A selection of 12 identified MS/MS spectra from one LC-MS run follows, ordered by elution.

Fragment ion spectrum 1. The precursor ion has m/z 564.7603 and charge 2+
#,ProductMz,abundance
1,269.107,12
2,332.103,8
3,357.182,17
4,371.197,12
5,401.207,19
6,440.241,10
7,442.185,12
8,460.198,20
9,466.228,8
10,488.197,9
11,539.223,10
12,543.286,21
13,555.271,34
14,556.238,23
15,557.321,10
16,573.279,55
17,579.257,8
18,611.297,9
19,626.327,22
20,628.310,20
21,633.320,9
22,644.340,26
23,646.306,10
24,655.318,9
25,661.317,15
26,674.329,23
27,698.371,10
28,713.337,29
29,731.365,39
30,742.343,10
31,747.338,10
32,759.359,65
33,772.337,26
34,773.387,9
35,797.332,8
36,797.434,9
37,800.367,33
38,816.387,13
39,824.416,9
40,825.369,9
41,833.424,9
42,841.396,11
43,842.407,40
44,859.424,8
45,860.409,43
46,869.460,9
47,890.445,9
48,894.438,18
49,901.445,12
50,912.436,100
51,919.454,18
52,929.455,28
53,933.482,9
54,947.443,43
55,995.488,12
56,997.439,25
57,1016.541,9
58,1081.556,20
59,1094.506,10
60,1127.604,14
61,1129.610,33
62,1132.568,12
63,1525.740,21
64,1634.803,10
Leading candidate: SEDKIWTSY (confident, 99%)
Fragment matches:
  912.436 y7
  759.359 b6
  573.279 b5
  860.409 b7
  947.443 b8
  842.407 b7-H2O
  731.365 a6
  555.271 b5-H2O
  929.455 b8-H2O
  556.238 y4
  543.286 internal-DKIW
  460.198 b4
  894.438 y7-H2O
  919.454 a8
  442.185 b4-H2O
  269.107 y2
  742.343 b6-NH3
  797.434 y6
  332.103 b3

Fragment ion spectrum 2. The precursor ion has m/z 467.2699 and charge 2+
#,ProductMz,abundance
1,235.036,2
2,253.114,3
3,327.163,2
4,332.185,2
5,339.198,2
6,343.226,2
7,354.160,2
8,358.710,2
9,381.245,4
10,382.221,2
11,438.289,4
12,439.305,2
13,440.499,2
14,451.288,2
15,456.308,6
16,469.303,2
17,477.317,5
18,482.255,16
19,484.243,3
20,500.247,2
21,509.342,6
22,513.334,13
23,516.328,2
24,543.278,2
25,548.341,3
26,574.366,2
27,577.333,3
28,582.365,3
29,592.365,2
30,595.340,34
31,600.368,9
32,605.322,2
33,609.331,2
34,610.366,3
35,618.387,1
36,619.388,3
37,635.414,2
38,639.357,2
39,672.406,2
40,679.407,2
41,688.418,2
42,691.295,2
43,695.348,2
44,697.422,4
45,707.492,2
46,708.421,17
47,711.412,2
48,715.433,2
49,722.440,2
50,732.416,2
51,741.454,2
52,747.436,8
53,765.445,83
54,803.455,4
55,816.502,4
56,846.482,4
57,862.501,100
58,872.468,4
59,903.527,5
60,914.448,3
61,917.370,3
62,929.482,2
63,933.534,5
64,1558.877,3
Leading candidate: APGLIKTSF (confident, 99%)
Fragment matches:
  862.501 y8
  765.445 y7
  595.340 y5
  708.421 y6
  482.255 y4
  747.436 y7-H2O
  509.342 internal-PGLIK
  456.308 internal-LIKT
  933.534 prec
  381.245 internal-PGLI
  253.114 y2
  577.333 y5-H2O
  343.226 internal-IKT
  339.198 b4
  354.160 y3

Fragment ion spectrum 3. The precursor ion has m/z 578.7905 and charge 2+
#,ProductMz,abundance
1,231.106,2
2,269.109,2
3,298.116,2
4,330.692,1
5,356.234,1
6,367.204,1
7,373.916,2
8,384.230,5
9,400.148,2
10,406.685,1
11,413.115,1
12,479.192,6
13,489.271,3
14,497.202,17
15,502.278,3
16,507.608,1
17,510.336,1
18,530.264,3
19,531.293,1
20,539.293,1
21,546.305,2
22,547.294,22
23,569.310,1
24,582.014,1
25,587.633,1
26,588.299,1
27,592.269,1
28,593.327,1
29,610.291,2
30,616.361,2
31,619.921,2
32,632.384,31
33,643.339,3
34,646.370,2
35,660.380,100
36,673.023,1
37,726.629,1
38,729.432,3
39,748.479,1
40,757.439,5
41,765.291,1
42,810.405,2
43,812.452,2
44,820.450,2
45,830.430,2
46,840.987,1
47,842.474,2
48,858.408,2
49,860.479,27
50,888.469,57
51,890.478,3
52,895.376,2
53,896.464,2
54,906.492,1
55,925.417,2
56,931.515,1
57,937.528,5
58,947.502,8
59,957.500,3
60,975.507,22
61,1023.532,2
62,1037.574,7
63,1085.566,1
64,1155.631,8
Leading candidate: RQVYLPMSY (confident, 99%)
Fragment matches:
  660.380 b5
  888.469 b7
  632.384 a5
  860.479 a7
  975.507 b8
  547.294 b4
  497.202 y4
  947.502 a8
  479.192 y4-H2O
  384.230 b3
  757.439 b6
  643.339 b5-NH3
  957.500 b8-H2O
  530.264 b4-NH3
  729.432 a6
  610.291 y5
  269.109 y2
  400.148 y3
  592.269 y5-H2O
  356.234 a3
  330.692 b5++
  367.204 b3-NH3

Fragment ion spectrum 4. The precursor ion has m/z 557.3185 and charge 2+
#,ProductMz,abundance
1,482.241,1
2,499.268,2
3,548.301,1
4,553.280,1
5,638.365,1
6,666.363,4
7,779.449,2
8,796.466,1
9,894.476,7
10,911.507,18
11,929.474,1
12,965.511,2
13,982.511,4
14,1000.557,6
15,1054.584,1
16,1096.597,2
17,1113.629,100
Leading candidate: RARDAILDAL (fairly confident, 90%)
Fragment matches:
  1113.629 prec
  911.507 b8
  894.476 b8-NH3
  666.363 b6-NH3
  982.511 b9
  779.449 b7-NH3
  965.511 b9-NH3
  499.268 b4
  553.280 b5-NH3
  482.241 b4-NH3
  796.466 b7
  548.301 prec-H2O++

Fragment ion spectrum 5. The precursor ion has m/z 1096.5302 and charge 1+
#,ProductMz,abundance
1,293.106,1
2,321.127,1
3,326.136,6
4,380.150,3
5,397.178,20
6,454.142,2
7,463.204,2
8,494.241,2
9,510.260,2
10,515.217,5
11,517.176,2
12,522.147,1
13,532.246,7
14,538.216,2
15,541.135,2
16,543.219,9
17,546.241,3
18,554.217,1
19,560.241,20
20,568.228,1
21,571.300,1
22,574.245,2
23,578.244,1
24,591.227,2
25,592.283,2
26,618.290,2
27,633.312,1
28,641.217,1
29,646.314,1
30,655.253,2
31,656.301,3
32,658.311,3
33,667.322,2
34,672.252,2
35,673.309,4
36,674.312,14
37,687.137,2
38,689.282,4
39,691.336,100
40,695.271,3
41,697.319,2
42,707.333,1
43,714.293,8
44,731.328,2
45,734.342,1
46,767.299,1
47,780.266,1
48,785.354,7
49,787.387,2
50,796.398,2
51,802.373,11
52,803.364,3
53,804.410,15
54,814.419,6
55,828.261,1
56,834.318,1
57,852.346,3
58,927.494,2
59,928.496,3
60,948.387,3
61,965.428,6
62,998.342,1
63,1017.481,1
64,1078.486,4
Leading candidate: EYIPNNAYL (confident, 99%)
Fragment matches:
  691.336 y6
  397.178 internal-PNNA
  560.241 internal-PNNAY
  804.410 y7
  674.312 y6-NH3
  802.373 b7
  714.293 b6-NH3
  785.354 b7-NH3
  965.428 b8
  1078.486 prec-H2O
  803.364 b7 M+1
  948.387 b8-NH3
  731.328 b6
  787.387 y7-NH3
  463.204 y4-NH3
  293.106 b2

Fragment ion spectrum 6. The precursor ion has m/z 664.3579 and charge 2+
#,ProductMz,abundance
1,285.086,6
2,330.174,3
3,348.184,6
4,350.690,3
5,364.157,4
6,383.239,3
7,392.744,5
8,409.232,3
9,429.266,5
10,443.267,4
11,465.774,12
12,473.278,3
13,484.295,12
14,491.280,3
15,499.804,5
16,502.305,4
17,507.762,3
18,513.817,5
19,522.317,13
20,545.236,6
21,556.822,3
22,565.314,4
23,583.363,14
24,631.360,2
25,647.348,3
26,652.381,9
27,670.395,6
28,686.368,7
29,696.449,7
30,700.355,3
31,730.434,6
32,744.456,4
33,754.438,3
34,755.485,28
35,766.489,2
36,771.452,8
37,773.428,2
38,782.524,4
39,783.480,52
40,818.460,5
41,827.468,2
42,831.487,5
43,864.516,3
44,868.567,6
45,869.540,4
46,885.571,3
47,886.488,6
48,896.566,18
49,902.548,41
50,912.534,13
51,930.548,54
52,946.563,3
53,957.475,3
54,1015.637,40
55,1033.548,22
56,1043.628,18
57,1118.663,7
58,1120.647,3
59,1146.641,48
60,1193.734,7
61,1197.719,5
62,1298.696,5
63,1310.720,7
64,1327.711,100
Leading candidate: RQKAVSLFLCY (confident, 99%)
Fragment matches:
  1327.711 prec
  930.548 b8
  783.480 b7
  1146.641 b10
  902.548 a8
  1015.637 a9
  755.485 a7
  1043.628 b9
  583.363 b5
  912.534 b8-H2O
  522.317 b9++
  465.774 b8++
  484.295 b4
  652.381 b6-H2O
  545.236 y4
  348.184 internal-SLF
  670.395 b6
  285.086 y2
  565.314 b10-NH3++
  330.174 internal-SLF-H2O
  383.239 b7-H2O++

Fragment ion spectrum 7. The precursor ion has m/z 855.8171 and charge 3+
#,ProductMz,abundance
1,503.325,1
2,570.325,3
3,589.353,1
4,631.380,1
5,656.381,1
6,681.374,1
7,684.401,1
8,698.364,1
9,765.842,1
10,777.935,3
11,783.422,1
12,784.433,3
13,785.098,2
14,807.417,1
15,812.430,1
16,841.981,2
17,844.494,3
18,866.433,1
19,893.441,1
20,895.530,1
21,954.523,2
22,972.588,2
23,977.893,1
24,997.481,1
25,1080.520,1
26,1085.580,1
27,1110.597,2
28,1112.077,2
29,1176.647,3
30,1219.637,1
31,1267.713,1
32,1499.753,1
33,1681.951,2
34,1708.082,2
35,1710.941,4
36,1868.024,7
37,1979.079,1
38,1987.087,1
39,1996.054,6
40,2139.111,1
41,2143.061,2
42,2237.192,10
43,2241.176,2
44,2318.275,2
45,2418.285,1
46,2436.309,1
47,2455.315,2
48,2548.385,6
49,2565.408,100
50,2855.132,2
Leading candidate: ITINQQWKPIEELQNVQRVTK (fairly confident, 90%)
Fragment matches:
  2565.408 prec
  1868.024 y15
  1996.054 y16
  844.494 y7
  784.433 y19+++
  570.325 b5
  2318.275 b19
  1681.951 y14
  954.523 y8-H2O
  1110.597 y18-H2O++
  972.588 y8
  866.433 b7-H2O
  631.380 y5
  698.364 b6
  503.325 y4
  1979.079 y16-NH3
  681.374 b6-NH3

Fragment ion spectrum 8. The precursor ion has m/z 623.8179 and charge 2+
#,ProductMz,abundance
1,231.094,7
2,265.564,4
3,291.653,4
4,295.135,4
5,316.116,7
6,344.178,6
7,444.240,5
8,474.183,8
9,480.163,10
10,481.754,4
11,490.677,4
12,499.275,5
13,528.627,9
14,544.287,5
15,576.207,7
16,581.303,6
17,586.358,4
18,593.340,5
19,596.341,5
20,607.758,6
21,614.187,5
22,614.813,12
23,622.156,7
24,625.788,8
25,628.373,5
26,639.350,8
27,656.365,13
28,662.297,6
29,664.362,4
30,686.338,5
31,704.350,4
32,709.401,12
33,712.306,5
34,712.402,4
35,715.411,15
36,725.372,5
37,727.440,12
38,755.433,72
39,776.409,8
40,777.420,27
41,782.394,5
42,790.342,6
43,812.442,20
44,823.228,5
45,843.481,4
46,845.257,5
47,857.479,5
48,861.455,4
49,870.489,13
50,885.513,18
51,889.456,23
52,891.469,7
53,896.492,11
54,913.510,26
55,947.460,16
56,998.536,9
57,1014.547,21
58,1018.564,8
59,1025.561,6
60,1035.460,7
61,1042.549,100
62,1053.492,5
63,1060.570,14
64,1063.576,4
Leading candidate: GELSRLVGTEW (confident, 99%)
Fragment matches:
  1042.549 b10
  755.433 b7
  913.510 b9
  1014.547 a10
  812.442 b8
  885.513 a9
  947.460 y8
  1060.570 y9
  656.365 b6
  614.813 prec-H2O++
  727.440 a7
  896.492 b9-NH3
  639.350 b6-NH3
  474.183 y4-H2O
  231.094 internal-TE
  316.116 y2-H2O
  628.373 a6
  686.338 y6-H2O
  704.350 y6

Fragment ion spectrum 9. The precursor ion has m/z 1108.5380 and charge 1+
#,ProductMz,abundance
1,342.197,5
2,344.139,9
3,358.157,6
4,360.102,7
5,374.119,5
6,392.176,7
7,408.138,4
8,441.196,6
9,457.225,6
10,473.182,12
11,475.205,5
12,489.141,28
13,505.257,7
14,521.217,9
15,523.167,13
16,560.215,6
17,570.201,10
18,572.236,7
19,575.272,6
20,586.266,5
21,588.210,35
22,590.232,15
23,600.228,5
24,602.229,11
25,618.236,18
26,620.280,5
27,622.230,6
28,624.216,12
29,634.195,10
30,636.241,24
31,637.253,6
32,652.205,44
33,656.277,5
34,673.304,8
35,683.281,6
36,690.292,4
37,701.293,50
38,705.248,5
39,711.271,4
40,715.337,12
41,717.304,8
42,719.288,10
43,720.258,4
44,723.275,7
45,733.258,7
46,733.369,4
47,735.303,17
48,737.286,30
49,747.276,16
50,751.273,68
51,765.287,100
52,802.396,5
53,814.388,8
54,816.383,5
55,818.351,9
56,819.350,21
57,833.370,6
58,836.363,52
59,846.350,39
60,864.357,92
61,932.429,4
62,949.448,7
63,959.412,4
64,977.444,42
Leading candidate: IYDEDEVLL (confident, 99%)
Fragment matches:
  765.287 b6
  864.357 b7
  836.363 a7
  977.444 b8
  846.350 b7-H2O
  737.286 a6
  489.141 internal-DEDE
  636.241 b5
  618.236 b5-H2O
  747.276 b6-H2O
  523.167 internal-YDED
  473.182 internal-EDEV
  344.139 internal-DEV
  521.217 b4
  814.388 y7-H2O
  360.102 internal-DED
  949.448 a8
  392.176 b3
  637.253 b5 M+1
  457.225 internal-DEVL
  342.197 internal-EVL
  374.119 internal-EDE
  959.412 b8-H2O
  408.138 internal-YDE

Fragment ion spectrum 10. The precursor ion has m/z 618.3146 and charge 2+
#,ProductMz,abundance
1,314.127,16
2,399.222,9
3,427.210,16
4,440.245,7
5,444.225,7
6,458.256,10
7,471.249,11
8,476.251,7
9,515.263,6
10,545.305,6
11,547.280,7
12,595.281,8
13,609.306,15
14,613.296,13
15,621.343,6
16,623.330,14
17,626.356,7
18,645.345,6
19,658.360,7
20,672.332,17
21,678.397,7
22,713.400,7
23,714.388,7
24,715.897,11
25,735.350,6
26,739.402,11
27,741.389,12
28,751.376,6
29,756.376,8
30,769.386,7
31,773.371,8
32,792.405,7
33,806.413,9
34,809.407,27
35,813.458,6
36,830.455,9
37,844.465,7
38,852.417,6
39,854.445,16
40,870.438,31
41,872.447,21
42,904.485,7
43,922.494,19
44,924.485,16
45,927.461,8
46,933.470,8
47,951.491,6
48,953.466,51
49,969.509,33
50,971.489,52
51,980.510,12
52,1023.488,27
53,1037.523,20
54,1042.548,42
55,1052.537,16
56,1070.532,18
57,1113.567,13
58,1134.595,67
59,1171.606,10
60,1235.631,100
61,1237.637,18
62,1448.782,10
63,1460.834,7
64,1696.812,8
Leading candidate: TPDLWKETVF (confident, 99%)
Fragment matches:
  1235.631 prec
  1134.595 y9
  971.489 b8
  953.466 b8-H2O
  1042.548 a9
  870.438 b7
  809.407 y6
  1037.523 y8
  922.494 y7
  1070.532 b9
  314.127 b3
  1052.537 b9-H2O
  427.210 b4
  609.306 prec-H2O++
  623.330 y5
  613.296 b5
  741.389 b6
  458.256 internal-KETV
  399.222 a4
  595.281 b5-H2O
  444.225 internal-WKE
  792.405 y6-NH3
  769.386 internal-PDLWKE
  713.400 a6
  904.485 y7-H2O
  852.417 b7-H2O

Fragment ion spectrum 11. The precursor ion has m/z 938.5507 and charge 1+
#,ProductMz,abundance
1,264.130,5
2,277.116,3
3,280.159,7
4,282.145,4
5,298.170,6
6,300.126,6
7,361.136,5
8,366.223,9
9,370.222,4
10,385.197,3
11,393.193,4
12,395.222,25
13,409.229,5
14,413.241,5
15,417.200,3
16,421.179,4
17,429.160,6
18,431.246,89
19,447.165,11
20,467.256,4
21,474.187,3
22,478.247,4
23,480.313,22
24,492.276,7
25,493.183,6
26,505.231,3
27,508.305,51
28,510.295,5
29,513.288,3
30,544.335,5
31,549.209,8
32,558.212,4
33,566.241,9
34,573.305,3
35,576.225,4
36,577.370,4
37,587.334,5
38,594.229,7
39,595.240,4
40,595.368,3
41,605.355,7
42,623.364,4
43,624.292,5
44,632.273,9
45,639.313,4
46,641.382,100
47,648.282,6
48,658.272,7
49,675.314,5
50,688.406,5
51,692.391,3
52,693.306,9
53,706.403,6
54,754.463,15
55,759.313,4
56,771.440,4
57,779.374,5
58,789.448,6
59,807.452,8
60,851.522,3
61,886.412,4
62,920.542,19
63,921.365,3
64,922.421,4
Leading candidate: SPLPLPTTL (confident, 99%)
Fragment matches:
  641.382 y6
  431.246 y4
  508.305 b5
  395.222 b4
  480.313 a5
  920.542 prec-H2O
  754.463 y7
  807.452 b8
  605.355 b6
  789.448 b8-H2O
  298.170 b3
  706.403 b7
  544.335 y5
  413.241 y4-H2O
  587.334 b6-H2O
  688.406 b7-H2O
  577.370 a6
  623.364 y6-H2O
  851.522 y8

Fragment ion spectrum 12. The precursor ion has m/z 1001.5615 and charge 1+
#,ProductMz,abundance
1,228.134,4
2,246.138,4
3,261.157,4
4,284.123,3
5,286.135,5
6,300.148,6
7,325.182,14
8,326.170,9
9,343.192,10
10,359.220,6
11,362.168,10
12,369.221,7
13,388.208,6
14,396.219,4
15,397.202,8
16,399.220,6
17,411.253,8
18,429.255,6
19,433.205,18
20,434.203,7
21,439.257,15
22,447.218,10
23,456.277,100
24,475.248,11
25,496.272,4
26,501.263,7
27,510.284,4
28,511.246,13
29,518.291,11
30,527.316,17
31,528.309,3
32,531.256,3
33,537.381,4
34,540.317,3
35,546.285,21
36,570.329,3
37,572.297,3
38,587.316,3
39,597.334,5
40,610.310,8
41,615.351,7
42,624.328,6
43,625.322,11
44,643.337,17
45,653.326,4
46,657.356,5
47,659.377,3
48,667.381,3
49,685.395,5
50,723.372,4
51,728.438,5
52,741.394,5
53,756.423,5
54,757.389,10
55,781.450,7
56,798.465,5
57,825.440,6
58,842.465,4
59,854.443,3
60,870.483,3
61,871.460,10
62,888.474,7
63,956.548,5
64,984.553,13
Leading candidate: IFVDAPLNI (confident, 99%)
Fragment matches:
  456.277 y4
  546.285 b5
  433.205 internal-FVDA
  527.316 y5
  643.337 b6
  439.257 y4-NH3
  325.182 internal-PLN
  475.248 b4
  518.291 a5
  625.322 b6-H2O
  871.460 y8-NH3
  362.168 internal-FVD
  397.202 internal-DAPL
  615.351 a6
  888.474 y8
  434.203 internal-FVDA M+1
  359.220 y3
  624.328 y6-H2O
  756.423 b7
  741.394 y7
  286.135 internal-VDA
  261.157 b2
  510.284 y5-NH3
  228.134 y2-H2O
  246.138 y2
  396.219 internal-APLN
  284.123 internal-DAP

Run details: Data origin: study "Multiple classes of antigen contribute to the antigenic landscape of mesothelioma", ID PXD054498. In terms of species, the sample is from Homo sapiens. The sample: material: pleural effusion cells; clinical group: epithelioid malignant pleural mesothelioma; extract: HLA class I peptides (W6/32 immunoprecipitation). No enzymatic digestion preceded the measurement of these peptides. What were the spectra measured on? Bruker Daltonics timsTOF series.